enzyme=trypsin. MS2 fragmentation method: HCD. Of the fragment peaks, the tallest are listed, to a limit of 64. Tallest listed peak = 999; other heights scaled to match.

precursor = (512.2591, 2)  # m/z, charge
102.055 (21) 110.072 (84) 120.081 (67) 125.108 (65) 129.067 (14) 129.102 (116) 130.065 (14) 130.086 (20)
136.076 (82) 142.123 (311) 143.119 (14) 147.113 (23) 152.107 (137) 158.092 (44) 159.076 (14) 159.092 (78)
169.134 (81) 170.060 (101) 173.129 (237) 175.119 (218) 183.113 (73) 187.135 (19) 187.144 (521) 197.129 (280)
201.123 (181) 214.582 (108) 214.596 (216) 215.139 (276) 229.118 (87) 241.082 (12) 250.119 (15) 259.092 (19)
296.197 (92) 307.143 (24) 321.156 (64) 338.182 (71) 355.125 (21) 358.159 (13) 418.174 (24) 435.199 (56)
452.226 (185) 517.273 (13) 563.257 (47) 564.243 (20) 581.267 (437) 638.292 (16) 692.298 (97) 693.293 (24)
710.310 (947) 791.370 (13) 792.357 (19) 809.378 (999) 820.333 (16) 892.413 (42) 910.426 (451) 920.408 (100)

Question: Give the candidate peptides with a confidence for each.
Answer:
1) LTVEENYR [secure, 99%]

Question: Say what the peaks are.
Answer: 102.06: imm(E), 136.08: imm(Y), 158.09: y(1)-NH3, 173.13: internal-TV-CO, 175.12: y(1), 183.11: internal-TV-H2O, 187.14: a(2), 197.13: b(2)-H2O, 201.12: internal-TV, 215.14: b(2), 229.12: internal-VE, 241.08: internal-EE-H2O, 259.09: internal-EE, 296.20: b(3)-H2O, 321.16: y(2)-NH3, 338.18: y(2), 358.16: internal-VEE, 435.20: y(3)-NH3, 452.23: y(3), 563.26: y(4)-H2O, 564.24: y(4)-NH3, 581.27: y(4), 692.30: y(5)-H2O, 710.31: y(5), 791.37: y(6)-H2O, 792.36: y(6)-NH3, 809.38: y(6), 892.41: y(7)-H2O, 910.43: y(7)

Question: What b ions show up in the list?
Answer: b2.

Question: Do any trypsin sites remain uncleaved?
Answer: No missed cleavages.